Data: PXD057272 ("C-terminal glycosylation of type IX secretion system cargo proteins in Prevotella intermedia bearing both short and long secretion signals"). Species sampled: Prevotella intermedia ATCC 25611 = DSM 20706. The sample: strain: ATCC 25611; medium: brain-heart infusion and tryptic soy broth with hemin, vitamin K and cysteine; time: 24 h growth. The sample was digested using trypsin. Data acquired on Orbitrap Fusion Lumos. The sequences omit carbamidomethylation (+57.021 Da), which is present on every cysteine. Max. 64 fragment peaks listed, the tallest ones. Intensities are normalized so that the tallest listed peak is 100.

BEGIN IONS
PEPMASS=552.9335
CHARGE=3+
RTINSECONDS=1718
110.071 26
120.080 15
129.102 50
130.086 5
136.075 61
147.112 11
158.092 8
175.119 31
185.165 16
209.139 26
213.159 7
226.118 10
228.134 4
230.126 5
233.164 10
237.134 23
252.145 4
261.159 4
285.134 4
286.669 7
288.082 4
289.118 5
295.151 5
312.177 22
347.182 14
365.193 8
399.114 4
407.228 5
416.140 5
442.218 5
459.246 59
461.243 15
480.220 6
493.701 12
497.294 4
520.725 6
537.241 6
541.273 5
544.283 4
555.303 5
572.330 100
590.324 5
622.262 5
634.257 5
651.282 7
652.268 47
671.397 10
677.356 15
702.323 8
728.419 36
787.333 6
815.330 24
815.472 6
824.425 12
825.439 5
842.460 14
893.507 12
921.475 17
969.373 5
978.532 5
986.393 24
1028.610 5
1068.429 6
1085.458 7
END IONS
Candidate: HVQN[Deamidated]GDYNGVLFHR (prob. 0.98)
Theoretical neutral mass: 1655.7805 Da
Intensity explained: 76%
Bonds covered: 12 of 13
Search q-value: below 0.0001
Neutral mass: 1655.779 Da
Interpreted peaks:
110.071,immonium H
120.080,immonium F
136.075,immonium Y
158.092,y1-17
175.119,y1
185.165,VL-28 internal
209.139,a2
213.159,VL internal
228.134,VQ internal
230.126,y3^2+
233.164,LF-28 internal
237.134,b2
261.159,LF internal
285.134,FH internal
286.669,y4^2+
288.082,N[Deamidated]GD internal
295.151,y2-17
312.177,y2
347.182,b3-18
365.193,b3
416.140,QN[Deamidated]GD internal
442.218,y3-17
459.246,y3
480.220,b4
493.701,b9^2+
537.241,b5
555.303,y4-17
572.330,y4
634.257,b6-18
652.268,b6
671.397,y5
702.323,y12-17^2+
728.419,y6
787.333,a7
815.330,b7
825.439,y7-17
842.460,y7
969.373,b9-17
986.393,b9
1068.429,b10-17
1085.458,b10